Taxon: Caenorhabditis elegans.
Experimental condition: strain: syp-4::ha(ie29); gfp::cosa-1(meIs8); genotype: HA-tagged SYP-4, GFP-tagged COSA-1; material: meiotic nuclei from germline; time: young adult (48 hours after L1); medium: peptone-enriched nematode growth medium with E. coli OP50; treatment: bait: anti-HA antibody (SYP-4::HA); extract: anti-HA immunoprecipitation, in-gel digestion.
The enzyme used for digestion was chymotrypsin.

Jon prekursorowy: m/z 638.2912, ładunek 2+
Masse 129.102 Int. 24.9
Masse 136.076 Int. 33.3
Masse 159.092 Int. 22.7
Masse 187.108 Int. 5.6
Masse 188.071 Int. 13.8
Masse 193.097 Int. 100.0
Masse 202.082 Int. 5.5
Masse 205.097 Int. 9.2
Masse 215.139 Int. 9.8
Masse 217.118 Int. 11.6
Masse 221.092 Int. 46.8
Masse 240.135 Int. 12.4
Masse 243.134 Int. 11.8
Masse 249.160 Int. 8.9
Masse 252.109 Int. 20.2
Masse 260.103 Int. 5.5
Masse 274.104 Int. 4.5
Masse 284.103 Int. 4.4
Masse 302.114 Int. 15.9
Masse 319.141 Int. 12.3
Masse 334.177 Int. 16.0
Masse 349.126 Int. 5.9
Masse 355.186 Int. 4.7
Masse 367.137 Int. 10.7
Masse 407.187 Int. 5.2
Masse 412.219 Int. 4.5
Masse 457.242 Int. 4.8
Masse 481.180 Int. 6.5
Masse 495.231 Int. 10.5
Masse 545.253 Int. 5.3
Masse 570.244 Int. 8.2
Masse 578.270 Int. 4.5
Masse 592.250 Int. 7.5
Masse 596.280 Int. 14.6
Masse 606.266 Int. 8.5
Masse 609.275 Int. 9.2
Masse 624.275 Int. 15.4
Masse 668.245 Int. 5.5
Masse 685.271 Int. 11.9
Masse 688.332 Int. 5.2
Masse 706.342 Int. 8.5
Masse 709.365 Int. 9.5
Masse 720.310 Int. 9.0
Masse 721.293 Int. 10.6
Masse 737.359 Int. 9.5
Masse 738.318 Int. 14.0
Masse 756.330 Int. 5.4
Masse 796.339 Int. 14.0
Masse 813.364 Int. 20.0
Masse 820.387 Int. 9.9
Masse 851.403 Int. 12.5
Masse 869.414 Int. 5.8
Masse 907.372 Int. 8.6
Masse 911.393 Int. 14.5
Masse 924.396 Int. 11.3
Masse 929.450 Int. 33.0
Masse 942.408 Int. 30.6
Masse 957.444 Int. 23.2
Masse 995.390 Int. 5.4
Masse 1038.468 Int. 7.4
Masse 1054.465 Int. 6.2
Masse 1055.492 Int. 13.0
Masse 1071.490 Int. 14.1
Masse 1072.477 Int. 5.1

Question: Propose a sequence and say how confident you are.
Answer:
1. GYIEKDNHNW (confidence 0.99)

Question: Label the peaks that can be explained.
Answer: 193.097 (a2), 221.092 (b2), 136.076 (immonium Y), 929.450 (a8), 942.408 (y7), 957.444 (b8), 159.092 (immonium W), 252.109 (int NH), 813.364 (y6), 334.177 (b3), 302.114 (y2-NH3), 1071.490 (b9), 796.339 (y6-NH3), 1055.492 (y8), 319.141 (y2), 685.271 (y5), 243.134 (int IE), 924.396 (y7-H2O), 367.137 (int DNH), 495.231 (int KDNH), 820.387 (b7), 215.139 (int IE-CO), 205.097 (y1), 706.342 (b6), 570.244 (y4), 1038.468 (y8-NH3), 481.180 (int DNHN), 1054.465 (b9-NH3), 668.245 (y5-NH3), 688.332 (b6-H2O), 407.187 (y6++)

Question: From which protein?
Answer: Phosphoethanolamine N-methyltransferase 2 (pmt-2, Q22993), residues 417 to 426.